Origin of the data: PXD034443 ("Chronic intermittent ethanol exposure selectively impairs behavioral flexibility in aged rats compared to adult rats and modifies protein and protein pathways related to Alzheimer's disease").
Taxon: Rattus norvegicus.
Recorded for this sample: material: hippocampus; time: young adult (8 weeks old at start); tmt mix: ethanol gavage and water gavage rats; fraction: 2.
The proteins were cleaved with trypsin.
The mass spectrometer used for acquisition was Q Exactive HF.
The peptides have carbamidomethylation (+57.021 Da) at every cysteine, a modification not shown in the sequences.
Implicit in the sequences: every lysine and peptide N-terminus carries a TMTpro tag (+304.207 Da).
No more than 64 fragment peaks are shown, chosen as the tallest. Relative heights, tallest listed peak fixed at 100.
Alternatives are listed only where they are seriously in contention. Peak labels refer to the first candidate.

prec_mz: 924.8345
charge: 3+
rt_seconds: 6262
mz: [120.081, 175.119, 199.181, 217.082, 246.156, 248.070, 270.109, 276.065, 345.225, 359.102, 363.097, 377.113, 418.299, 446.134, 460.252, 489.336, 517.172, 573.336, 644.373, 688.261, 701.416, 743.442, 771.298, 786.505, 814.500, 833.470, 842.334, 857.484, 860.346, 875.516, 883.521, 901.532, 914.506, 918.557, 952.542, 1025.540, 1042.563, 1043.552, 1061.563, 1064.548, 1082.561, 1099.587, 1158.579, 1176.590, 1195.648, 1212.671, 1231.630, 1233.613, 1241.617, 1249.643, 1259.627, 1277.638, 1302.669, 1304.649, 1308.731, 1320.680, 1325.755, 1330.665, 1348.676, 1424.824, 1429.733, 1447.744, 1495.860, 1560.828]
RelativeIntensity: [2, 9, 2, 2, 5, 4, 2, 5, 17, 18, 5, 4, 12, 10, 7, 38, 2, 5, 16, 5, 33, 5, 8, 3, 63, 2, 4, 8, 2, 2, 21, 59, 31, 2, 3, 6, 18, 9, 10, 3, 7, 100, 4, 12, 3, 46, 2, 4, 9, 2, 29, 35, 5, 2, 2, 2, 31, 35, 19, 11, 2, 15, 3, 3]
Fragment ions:
ion	m/z
y1	175.119
y2	246.156
y3	345.225
y4	460.252
y5	573.336
y6	644.373
y7	743.442
y8	857.484
y9	914.506
y10	1042.563
y11	1099.587
y12	1212.671
y13	1325.755
y14	1424.824
y15	1495.860
b1	418.299
b2	489.336
b4	701.416
b5	814.500
b6	901.532
b7	1061.563
b8	1176.590
b9	1277.638
b10	1348.676
b11	1447.744
b12	1560.828
y10-NH3	1025.540
y11-NH3	1082.561
y12-NH3	1195.648
y13-NH3	1308.731
b6-H2O	883.521
b7-H2O	1043.552
b8-H2O	1158.579
b9-H2O	1259.627
b10-H2O	1330.665
b11-H2O	1429.733
a5	786.505
a9	1249.643
a10	1320.680
internal DT	217.082
internal SC	248.070
internal CD	276.065
internal CDT-H2O	359.102
internal SCD	363.097
internal CDT	377.113
internal PDLSCD	688.261
Putative peptide: LAPDLSCDTAVILGQGNVALDVAR
Est. probability: 99%
Mods: only the fixed ones; Elemental formula: C113[13C]7H203N31[15N]2O39S; Precursor mass error: +0.2 ppm; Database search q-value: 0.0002; Protein's organism: Rattus norvegicus; Neutral mass: 2771.482 Da; Residues the ladder does not order: P3-D4